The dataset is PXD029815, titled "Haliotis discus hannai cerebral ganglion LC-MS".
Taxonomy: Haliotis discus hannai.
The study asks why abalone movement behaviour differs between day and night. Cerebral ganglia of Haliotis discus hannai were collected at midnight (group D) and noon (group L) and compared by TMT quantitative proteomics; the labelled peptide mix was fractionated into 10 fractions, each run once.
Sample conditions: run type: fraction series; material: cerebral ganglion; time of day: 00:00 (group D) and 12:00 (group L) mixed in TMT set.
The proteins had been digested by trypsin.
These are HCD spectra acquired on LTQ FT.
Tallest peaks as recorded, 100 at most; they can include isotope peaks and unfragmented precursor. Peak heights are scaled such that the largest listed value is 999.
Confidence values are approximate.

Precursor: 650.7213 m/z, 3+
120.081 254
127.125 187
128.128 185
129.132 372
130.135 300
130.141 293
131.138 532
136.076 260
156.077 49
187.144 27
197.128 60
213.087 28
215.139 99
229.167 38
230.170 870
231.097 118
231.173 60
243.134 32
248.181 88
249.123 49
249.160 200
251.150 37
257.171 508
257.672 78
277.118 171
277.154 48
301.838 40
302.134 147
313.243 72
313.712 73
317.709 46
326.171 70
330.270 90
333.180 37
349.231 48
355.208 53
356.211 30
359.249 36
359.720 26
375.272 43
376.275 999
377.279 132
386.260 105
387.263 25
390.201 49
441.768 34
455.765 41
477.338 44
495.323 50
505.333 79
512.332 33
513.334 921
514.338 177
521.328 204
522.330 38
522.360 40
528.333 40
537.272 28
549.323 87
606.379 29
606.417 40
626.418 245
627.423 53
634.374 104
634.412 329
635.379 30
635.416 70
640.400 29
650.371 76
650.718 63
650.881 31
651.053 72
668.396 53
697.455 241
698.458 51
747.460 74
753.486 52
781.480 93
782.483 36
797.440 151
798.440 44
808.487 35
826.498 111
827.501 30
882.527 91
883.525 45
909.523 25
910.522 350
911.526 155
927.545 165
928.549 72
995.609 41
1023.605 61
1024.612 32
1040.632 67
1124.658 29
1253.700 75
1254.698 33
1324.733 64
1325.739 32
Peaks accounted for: imm. F 120.081, reporter ion 127.125, reporter ion 128.128, reporter ion 129.132, reporter ion 130.135, reporter ion 130.141, reporter ion 131.138, imm. Y 136.076, int. IT-28 187.144, int. IT-18 197.128, int. TE-18 213.087, int. IT 215.139, intact tag 230.170, int. TE 231.097, intact tag iso1 231.173, int. EI 243.134, int. FE-28 249.123, a2 249.160, int. LH 251.150, y2^2 257.171, y2^2 iso1 257.672, int. FE 277.118, b2 277.154, int. TEA 302.134, y3^2 313.712, b3^2 317.709, y4^2 349.231, y1-17 359.249, y1 376.275, y1 iso1 377.279, int. FEI 390.201, b5^2 455.765, int. K[+229.1629]F-28 477.338, y2-18 495.323, int. K[+229.1629]F 505.333, y2 513.334, y2 iso1 514.338, int. YK[+229.1629] 521.328, int. YK[+229.1629] iso1 522.330, a3 606.417, y3 626.418, y3 iso1 627.423, int. K[+229.1629]FE 634.374, b3 634.412, int. K[+229.1629]FE iso1 635.379, b3 iso1 635.416, parent^3 650.718, parent^3 iso1 651.053, int. YK[+229.1629]F 668.396, y4 697.455, y4 iso1 698.458, int. K[+229.1629]FEI 747.460, a4 753.486, b4 781.480, b4 iso1 782.483, int. YK[+229.1629]FE 797.440, int. YK[+229.1629]FE iso1 798.440, y5-18 808.487, y5 826.498, y5 iso1 827.501, a5 882.527, a5 iso1 883.525, b5 910.522, b5 iso1 911.526, y6 927.545, y6 iso1 928.549, a6 995.609, b6 1023.605, b6 iso1 1024.612, y7 1040.632, b7 1124.658, b8 1253.700, b8 iso1 1254.698, b9 1324.733, b9 iso1 1325.739
Candidates, best first:
1. LYK[+229.1629]FEITEALHK[+229.1629] - high, 99%
Error: +1.5 ppm
Intensity explained: 90%
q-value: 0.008
Observed mass: 1949.142 Da
Order not shown by the fragments: L1-Y2